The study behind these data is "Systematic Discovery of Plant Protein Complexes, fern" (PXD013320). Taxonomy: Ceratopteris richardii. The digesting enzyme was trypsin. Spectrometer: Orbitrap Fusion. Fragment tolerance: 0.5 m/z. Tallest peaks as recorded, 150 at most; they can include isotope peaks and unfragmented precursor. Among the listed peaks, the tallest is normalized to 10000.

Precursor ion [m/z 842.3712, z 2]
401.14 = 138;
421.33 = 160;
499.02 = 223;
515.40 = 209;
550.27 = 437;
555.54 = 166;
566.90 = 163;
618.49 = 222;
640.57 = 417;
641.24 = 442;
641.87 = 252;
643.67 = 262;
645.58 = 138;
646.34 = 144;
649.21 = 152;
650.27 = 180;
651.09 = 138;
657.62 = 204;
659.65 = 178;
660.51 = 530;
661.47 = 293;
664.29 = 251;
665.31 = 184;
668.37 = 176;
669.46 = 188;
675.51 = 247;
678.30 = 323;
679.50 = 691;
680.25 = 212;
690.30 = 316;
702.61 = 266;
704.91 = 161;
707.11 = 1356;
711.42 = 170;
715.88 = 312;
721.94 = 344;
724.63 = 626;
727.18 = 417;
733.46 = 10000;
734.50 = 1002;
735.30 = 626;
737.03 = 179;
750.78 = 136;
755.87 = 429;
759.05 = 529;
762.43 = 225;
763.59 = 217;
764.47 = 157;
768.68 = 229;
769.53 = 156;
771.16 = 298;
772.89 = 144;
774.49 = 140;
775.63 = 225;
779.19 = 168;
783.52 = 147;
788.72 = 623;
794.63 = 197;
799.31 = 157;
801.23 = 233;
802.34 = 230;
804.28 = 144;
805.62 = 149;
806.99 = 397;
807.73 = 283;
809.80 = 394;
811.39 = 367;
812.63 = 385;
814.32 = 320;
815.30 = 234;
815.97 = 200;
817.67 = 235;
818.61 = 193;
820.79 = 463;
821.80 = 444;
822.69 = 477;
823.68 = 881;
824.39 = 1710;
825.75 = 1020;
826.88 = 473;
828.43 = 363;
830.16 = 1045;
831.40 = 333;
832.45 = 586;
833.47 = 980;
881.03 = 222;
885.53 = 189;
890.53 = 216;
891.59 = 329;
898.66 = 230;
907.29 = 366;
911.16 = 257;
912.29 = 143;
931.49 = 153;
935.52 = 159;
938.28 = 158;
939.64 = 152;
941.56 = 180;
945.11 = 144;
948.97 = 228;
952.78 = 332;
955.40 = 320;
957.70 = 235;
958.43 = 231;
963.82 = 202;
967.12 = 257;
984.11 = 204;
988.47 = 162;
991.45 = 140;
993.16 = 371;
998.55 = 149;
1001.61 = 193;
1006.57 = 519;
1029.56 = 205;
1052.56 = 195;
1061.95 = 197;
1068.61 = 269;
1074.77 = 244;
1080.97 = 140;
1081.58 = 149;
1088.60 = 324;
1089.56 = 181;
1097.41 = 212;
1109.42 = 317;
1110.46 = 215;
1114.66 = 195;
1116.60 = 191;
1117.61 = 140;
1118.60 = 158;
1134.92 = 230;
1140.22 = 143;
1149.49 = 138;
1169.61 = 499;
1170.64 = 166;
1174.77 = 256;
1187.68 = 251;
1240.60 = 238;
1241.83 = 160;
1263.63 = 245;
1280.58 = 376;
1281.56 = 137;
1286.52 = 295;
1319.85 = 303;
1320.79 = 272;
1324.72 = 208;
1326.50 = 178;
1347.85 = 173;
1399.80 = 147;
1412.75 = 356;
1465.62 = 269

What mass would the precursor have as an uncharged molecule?
Taking the proton mass 1.00728 off the m/z and then multiplying by 2 gives 1682.728 Da.

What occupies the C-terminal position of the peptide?
Lysine, i.e. K.

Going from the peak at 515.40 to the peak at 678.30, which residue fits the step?
Observed 162.90, residue mass 163.06, matched to tyrosine (Y).

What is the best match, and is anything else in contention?
- SMPQAYDELVENC[Carbamidomethyl]K (confidence 99%)

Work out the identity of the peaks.
515.40 (b5); 550.27 (y4); 678.30 (b6); 733.46 (y12^2); 762.43 (y6); 833.47 (parent-H2O^2); 891.59 (y7); 1006.57 (y8); 1169.61 (y9); 1170.64 (y9 13C); 1240.60 (y10); 1263.63 (b11)

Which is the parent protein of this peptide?
Pyruvate, phosphate dikinase (KP509_21G000900, A0A8T2S8S2), residues 381 to 394.